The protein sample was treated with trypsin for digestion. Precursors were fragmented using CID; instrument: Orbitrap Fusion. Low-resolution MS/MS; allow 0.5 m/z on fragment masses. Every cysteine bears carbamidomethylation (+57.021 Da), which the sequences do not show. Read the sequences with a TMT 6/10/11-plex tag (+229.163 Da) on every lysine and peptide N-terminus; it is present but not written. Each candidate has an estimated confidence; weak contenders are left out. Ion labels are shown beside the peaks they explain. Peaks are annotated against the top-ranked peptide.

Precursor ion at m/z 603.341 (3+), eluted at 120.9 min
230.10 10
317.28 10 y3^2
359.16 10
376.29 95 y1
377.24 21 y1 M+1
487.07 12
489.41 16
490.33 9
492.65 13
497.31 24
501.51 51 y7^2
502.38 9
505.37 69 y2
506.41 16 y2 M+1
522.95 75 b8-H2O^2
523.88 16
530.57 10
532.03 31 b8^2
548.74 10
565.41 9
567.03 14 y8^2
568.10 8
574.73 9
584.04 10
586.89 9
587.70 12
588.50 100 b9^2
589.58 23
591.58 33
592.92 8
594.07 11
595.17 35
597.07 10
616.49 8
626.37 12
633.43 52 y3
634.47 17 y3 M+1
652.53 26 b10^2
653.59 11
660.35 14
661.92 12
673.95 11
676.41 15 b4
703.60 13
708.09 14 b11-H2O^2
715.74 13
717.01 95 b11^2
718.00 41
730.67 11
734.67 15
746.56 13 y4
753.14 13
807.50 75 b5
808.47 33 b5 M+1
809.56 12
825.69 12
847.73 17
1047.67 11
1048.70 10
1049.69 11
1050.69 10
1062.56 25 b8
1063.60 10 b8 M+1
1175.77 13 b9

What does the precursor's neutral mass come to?
Using (m/z − 1.00728) × 3, the mass is 1807.001 Da.

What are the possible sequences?
TTMIMPSALQEK (99%)

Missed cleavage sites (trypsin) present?
None present.

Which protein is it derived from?
Rho GTPase-activating protein 29 (ARHGAP29, Q52LW3), residues 1094 to 1105.

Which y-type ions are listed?
y1, y2, y3, y4, y7 and y8.

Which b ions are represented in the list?
b4, b5, b8, b9, b10 and b11.